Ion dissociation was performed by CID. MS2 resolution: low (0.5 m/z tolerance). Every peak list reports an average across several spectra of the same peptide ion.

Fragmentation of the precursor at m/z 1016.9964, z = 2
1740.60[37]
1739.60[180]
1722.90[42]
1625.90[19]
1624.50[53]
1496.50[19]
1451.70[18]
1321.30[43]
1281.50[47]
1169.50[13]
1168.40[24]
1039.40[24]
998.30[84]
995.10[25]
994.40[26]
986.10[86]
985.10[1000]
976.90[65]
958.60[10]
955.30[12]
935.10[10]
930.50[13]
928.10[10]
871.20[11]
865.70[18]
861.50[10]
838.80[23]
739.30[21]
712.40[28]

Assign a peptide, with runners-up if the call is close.
NIEQARPTEEITIEDM(ox)K
Confidence: 99%
Other candidates: none found

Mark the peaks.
{"1739.60": "b15", "1624.50": "b14", "1281.50": "b11", "1321.30": "y11", "1722.90": "b15-NH3", "1740.60": "b15 iso1", "712.40": "b6", "994.40": "y8", "1039.40": "b9", "1168.40": "b10", "838.80": "y14²⁺", "1169.50": "b10 iso1"}

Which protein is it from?
ATP synthase subunit d, mitochondrial (atp7, O94390), residues 125 to 141.

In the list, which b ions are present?
b6, b9, b10, b11, b14 and b15.

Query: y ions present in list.
y8, y11 and y14.

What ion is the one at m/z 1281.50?
m/z 1281.50 is labelled b11, which refers to the first 11 residues (NIEQARPTEEI), charge 1+.